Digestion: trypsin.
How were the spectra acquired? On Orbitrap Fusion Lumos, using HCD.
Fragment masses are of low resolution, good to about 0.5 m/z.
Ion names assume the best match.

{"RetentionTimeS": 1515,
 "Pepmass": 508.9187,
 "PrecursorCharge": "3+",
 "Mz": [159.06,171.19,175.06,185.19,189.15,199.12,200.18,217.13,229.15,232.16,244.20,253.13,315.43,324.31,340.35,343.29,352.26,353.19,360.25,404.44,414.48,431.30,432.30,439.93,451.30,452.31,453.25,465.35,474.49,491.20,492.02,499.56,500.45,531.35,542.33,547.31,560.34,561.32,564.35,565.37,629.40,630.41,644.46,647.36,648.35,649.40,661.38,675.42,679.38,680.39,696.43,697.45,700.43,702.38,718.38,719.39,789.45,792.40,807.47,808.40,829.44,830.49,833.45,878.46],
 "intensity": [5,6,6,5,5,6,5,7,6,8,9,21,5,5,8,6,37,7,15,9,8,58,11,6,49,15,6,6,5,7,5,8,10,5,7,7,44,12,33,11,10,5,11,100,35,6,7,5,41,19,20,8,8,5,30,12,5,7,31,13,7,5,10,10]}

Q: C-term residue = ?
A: R, that is, arginine.

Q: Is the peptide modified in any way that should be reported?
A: Modifications to report: none.

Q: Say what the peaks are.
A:
  647.36 y6
  431.30 y4
  451.30 b4
  560.34 y5
  679.38 b6
  352.26 b3
  648.35 y6 M+1
  564.35 b5
  807.47 b7
  718.38 y7
  253.13 b2
  696.43 y13-18(2+)
  680.39 b6 M+1
  360.25 y3
  452.31 b4 M+1
  808.40 b7 M+1
  719.39 y7 M+1
  561.32 y5 M+1
  432.30 y4 M+1
  565.37 b5 M+1
  629.40 y6-18
  878.46 b8
  404.44 b7(2+)
  340.35 b6(2+)
  232.16 y2
  700.43 y7-18
  661.38 b6-18
  542.33 y5-18
  353.19 b3 M+1
  829.44 y8-17
  439.93 b8(2+)
  789.45 b7-18

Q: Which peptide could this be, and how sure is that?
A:
- DHVVLDQASEAQGR (99%)

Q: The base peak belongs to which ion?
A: That's y6 at m/z 647.36, in other words the last 6 residues (SEAQGR), charge 1+.

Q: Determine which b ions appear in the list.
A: b2, b3, b4, b5, b6, b7 and b8.

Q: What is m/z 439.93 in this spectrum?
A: The ion observed at m/z 439.93 is b8(2+). It represents the first 8 residues (DHVVLDQA), charge 2+.